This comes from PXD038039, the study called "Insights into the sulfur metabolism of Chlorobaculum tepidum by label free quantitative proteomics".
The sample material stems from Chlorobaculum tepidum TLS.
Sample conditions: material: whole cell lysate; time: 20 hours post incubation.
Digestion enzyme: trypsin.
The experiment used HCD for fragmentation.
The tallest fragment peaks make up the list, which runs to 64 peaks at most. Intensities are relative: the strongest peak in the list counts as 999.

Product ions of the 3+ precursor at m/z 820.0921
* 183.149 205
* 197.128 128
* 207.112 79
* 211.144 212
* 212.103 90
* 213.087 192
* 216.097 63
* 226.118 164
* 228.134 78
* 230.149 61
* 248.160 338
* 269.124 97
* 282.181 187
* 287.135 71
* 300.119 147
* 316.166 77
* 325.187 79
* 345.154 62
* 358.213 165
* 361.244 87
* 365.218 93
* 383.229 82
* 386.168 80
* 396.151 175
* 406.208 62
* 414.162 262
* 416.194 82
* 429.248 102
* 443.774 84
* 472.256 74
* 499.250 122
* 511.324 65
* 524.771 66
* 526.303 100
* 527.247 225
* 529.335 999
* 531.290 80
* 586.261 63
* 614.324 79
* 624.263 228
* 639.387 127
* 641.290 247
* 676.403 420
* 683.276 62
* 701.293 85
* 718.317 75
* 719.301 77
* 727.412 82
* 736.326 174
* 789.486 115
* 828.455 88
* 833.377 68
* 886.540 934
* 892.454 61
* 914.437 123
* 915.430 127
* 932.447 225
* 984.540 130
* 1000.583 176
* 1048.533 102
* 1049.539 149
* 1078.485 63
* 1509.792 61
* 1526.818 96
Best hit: AGASFSTNPVPDSNLNPLFPAITK
How sure: 0.90
Modifications: none
Formula: C111H172N28O35
Calculated mass: 2457.2540 Da
Intensity explained: 76%
Bonds covered: 11 of 23
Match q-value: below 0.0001
Protein match: Toluene transport protein, putative (CT2230, Q8KAD3)
Residues: 390-413
Organism: Chlorobaculum tepidum
Observed mass: 2457.254 Da
Peaks accounted for:
248.160,y2
361.244,y3
529.335,y5
676.403,y6
789.486,y7
886.540,y8
443.774,y8²⁺
1000.583,y9
1526.818,y14
287.135,b4
736.326,b8
833.377,b9
932.447,b10
230.149,y2-H2O
511.324,y5-H2O
1509.792,y14-NH3
269.124,b4-H2O
416.194,b5-H2O
718.317,b8-H2O
719.301,b8-NH3
914.437,b10-H2O
183.149,int. PL-CO
197.128,int. PV
211.144,int. PL
212.103,int. NP
213.087,int. PD
216.097,int. TN
228.134,int. NL
282.181,int. PAI
300.119,int. PDS
316.166,int. FPA
325.187,int. LNP
358.213,int. PLF
383.229,int. PAIT
414.162,int. PDSN
429.248,int. LFPA
472.256,int. NPLF
526.303,int. PLFPA
527.247,int. PDSNL
639.387,int. PLFPAI
641.290,int. PDSNLN